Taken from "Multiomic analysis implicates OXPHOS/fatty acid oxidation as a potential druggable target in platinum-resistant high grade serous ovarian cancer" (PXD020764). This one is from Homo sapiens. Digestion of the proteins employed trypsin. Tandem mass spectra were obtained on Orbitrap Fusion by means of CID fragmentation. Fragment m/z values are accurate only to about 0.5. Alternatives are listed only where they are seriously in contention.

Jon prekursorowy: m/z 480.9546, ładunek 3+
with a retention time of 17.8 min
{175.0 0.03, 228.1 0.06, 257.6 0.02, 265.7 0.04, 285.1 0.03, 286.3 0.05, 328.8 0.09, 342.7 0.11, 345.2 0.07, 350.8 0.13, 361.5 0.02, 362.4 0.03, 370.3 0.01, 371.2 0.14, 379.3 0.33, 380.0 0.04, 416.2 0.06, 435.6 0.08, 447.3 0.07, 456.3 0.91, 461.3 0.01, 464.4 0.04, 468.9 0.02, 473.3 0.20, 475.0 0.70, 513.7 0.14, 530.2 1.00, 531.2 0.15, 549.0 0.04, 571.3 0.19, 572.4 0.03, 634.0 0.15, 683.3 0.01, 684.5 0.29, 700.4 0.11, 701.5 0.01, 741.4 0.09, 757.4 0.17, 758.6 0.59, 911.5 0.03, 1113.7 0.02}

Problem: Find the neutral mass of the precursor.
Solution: 1439.842 Da, the result of (m/z minus 1.00728) times 3.

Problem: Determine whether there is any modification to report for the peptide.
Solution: Yes, the peptide bears a TMT 6/10/11-plex tag on the N-terminus and acetylation on K6.

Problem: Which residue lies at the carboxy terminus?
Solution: Arginine (R)

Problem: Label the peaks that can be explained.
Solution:
mz,ion
175.0,y1
342.7,y6²⁺ or b7³⁺
380.0,b5²⁺
416.2,y4
461.3,a3
475.0,prec-H2O³⁺
513.7,b7²⁺
634.0,b10²⁺
741.4,b5-NH3
758.6,b5
911.5,b6-NH3

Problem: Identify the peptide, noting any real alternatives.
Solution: (tmt)-DSGRLK(ac)PALGR (probable)

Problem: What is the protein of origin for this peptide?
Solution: DNA repair protein RAD51 homolog 4 (RAD51D, O75771), residues 256 to 266.

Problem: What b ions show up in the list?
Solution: b5, b7 and b10.